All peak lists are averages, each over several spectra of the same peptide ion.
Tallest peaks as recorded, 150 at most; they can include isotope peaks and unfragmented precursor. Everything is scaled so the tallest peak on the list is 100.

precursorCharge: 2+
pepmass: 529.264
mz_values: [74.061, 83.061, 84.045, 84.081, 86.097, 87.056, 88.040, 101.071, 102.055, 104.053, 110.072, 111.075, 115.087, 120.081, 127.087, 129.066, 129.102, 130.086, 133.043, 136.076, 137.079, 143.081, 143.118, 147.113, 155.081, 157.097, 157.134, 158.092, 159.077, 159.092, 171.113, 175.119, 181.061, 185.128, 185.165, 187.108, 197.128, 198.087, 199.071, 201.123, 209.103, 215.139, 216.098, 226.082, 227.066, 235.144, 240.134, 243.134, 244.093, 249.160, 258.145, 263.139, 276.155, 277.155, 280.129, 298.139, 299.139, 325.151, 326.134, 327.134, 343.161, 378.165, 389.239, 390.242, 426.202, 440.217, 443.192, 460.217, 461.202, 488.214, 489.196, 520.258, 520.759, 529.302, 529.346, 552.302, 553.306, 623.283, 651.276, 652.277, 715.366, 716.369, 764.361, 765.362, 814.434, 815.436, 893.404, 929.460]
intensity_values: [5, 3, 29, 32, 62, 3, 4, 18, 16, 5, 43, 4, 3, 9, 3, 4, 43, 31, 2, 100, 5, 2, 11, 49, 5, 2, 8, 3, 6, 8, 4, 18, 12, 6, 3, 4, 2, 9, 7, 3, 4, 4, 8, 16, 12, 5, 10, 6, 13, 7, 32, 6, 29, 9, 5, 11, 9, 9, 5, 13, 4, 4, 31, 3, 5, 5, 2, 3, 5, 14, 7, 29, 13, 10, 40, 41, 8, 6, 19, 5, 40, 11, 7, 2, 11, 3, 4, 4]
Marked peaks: 136.076 [immonium Y]; 86.097 [immonium L/I]; 147.113 [y1]; 129.102 [y1-H2O]; 552.302 [y4]; 715.366 [y5]; 84.081 [immonium K-NH3]; 258.145 [y2-H2O]; 130.086 [y1-NH3]; 389.239 [y3]; 520.258 [parent-H2O 2+]; 276.155 [y2]; 84.045 [immonium E-H2O]; 651.276 [b5-H2O]; 101.071 [a1]; 226.082 [b2-H2O]; 102.055 [immonium E]; 488.214 [b4-H2O]; 520.759 [parent-H2O 2+ isotope]; 327.134 [internal YY]; 244.093 [b2]; 227.066 [b2-NH3]; 716.369 [y5 isotope]; 814.434 [y6]; 299.139 [internal YY-CO]; 325.151 [b3-H2O]; 277.155 [internal YL]; 216.098 [a2]; 553.306 [y4 isotope]; 764.361 [b6-H2O]; 489.196 [b4-NH3]; 249.160 [internal YL-CO]; 263.139 [internal VY]; 243.134 [internal LE]; 235.144 [internal VY-CO]; 326.134 [b3-NH3]; 652.277 [b5-H2O isotope]; 426.202 [internal VYY]; 137.079 [immonium Y isotope]; 440.217 [internal YYL]; 343.161 [b3]; 215.139 [internal LE-CO]; 929.460 [y7]; 378.165 [internal DVY]; 88.040 [immonium D]; 893.404 [b7-H2O]; 815.436 [y6 isotope]; 390.242 [y3 isotope]; 765.362 [b6-H2O isotope]
Proposed peptide: QDVYYLEK
Conf.: very high, 99%
PTMs: none
Explained intensity: 74%
Cleavages seen: 7 of 7
Organism: Escherichia coli
Order not fixed by the main ion series: none

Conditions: This sample is of Escherichia coli origin. Fragmentation type: HCD.